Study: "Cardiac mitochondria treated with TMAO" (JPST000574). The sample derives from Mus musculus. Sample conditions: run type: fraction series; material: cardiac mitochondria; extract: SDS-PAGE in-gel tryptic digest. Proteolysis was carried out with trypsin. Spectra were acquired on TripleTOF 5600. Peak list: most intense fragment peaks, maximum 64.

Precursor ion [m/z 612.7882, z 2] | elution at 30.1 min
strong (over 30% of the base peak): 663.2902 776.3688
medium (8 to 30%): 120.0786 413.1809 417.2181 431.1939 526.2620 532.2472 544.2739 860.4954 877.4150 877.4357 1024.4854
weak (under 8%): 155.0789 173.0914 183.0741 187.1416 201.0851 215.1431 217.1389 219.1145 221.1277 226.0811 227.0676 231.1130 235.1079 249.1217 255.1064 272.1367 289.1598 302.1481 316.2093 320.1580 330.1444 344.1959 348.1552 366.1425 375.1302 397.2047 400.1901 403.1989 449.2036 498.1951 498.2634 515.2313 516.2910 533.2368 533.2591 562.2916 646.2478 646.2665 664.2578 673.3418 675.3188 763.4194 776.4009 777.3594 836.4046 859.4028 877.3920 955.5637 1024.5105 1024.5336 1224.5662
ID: EAFTIMDQNR (firm)
Molecular formula: C51H81N15O18S | Calculated monoisotopic mass: 1223.5605 Da | Cleavages seen: 7 of 9 | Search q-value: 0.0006 | Observed mass: 1223.562 Da | Residues whose order the peaks leave open: E1-A2, N9-R10
Fragment assignments: {"289.1598": "y2", "417.2181": "y3", "532.2472": "y4", "663.2902": "y5", "776.3688": "y6", "877.4150": "y7", "1024.4854": "y8", "201.0851": "b2", "348.1552": "b3", "449.2036": "b4", "562.2916": "b5", "272.1367": "y2-NH3", "400.1901": "y3-NH3", "646.2665": "y5-NH3", "859.4028": "y7-H2O", "183.0741": "b2-H2O", "330.1444": "b3-H2O", "431.1939": "b4-H2O", "544.2739": "b5-H2O", "675.3188": "b6-H2O", "173.0914": "a2", "320.1580": "a3", "1224.5662": "prec", "219.1145": "int(AF)", "221.1277": "int(FT-CO)", "231.1130": "int(FT-H2O)", "249.1217": "int(FT)", "375.1302": "int(MDQ)", "120.0786": "Imm-F"}